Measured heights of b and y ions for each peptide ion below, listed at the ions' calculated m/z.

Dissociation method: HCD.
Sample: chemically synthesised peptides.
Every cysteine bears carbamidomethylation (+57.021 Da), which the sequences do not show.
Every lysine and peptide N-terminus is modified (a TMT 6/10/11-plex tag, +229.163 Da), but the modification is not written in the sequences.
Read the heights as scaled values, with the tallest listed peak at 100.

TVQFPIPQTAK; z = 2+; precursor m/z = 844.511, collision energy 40
331.218	29	b1
376.276	43	y1
387.240	2	y5 2+
430.286	28	b2
447.313	17	y2
548.361	16	y3
558.345	60	b3
676.419	6	y4
705.413	42	b4
773.472	100	y5
802.466	11	b5
886.556	6	y6
915.550	20	b6
983.609	30	y7
1130.677	10	y8
1140.661	3	b8
1241.709	3	b9
1258.736	3	y9

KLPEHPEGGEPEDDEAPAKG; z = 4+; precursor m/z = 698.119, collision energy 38
294.218	1	b1 2+
301.197	57	y4 2+
336.716	4	y5 2+
350.760	3	b2 2+
430.592	4	b7 3+
433.297	32	y2
449.599	2	b8 3+
463.807	13	b4 2+
468.606	5	b9 3+
504.334	37	y3
511.621	17	b10 3+
532.337	45	b5 2+
543.972	13	b11 3+
580.863	3	b6 2+
586.986	4	b12 3+
587.428	9	b1
601.387	100	y4
625.328	5	b13 3+
645.385	15	b7 2+
663.670	9	b14 3+
672.424	10	y5
673.895	5	b8 2+
700.512	9	b2
702.406	10	b9 2+
706.685	1	b15 3+
766.927	49	b10 2+
801.467	1	y6
815.454	1	b11 2+
879.975	4	b12 2+
926.608	6	b4
937.488	4	b13 2+
995.002	9	b14 2+
1059.523	3	b15 2+
1063.666	11	b5

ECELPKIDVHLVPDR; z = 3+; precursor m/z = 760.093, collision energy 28
175.119	69	y1
359.213	14	b1
368.709	3	y6 2+
387.199	36	y3
418.243	1	y7 2+
486.267	11	y4
519.243	6	b2
599.351	12	y5
608.344	14	b6 2+
648.286	25	b3
664.886	10	b7 2+
722.400	100	b8 2+
736.410	16	y6
759.454	21	y11 2+
771.934	26	b9 2+
815.996	11	y12 2+
835.478	57	y7
840.463	35	b10 2+
880.517	4	y13 2+
897.005	21	b11 2+
946.539	23	b12 2+
950.505	11	y8
960.532	8	y14 2+
1052.579	33	b14 2+
1063.589	19	y9
1443.792	5	b8
1517.900	5	y11

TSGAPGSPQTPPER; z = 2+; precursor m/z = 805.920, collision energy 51
175.119	90	y1
304.162	5	y2
331.218	45	b1
401.214	17	y3
418.250	47	b2
475.271	95	b3
498.267	66	y4
546.308	100	b4
599.315	7	y5
643.361	6	b5
700.383	30	b6
727.373	2	y6
787.415	23	b7
824.426	9	y7
911.458	1	y8
968.480	2	y9
1012.526	2	b9
1065.532	4	y10